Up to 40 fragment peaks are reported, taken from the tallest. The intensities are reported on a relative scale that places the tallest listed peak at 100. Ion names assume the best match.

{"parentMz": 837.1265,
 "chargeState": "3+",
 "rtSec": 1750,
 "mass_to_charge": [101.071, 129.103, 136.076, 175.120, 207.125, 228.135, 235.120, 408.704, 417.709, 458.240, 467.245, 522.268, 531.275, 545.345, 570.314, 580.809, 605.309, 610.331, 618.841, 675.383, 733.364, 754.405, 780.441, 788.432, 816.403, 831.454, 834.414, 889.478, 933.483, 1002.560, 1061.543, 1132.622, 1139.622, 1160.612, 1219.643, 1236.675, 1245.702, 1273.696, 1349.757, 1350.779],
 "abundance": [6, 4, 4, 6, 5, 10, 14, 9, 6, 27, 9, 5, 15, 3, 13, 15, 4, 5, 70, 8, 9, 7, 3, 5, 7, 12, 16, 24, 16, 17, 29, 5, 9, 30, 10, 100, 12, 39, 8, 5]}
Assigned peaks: 101.07: imm Q, 136.08: imm Y, 175.12: y1, 207.13: PH-CO internal, 228.14: VQ internal, 235.12: PH internal, 408.70: b8-H2O^2, 417.71: b8^2, 458.24: b9-H2O^2, 467.25: b9^2, 522.27: b10-H2O^2, 531.28: b10^2, 545.35: y4, 570.31: y9^2, 580.81: b11^2, 605.31: b5, 610.33: y10-NH3^2, 618.84: y10^2, 675.38: y11^2, 733.36: b7, 754.41: b14^2, 780.44: y13-NH3^2, 788.43: y6, 816.40: b8-H2O, 831.45: precursor-NH3^3, 834.41: b8, 889.48: y7, 933.48: b9, 1002.56: y8, 1061.54: b10, 1132.62: a11, 1139.62: y9, 1160.61: b11, 1219.64: y10-NH3, 1236.68: y10, 1245.70: a12, 1273.70: b12, 1349.76: y11
Best match: RGDYLGATVQVIPHITNEIKER
ID confidence: secure
Next best: n/a
Mods: none | Calculated mass: 2508.3449 Da | Error: +5.1 ppm | Matched intensity: 98% | Backbone bonds with an ion: 13 of 21 | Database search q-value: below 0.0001 | Stretches of unproven order: R1-L5, G6-A7, N17-E18, I19-E21

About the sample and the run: The sample comes from Desulfofundulus sp. TPOSR. The sample: strain: TPOSR (DSM 110707); genome: GCF_011393055.1; material: cells; treatment: lactate (20 mM) as electron donor; time: mid-exponential phase. Enzyme: trypsin. How were the spectra acquired? On Orbitrap Exploris 480, using HCD.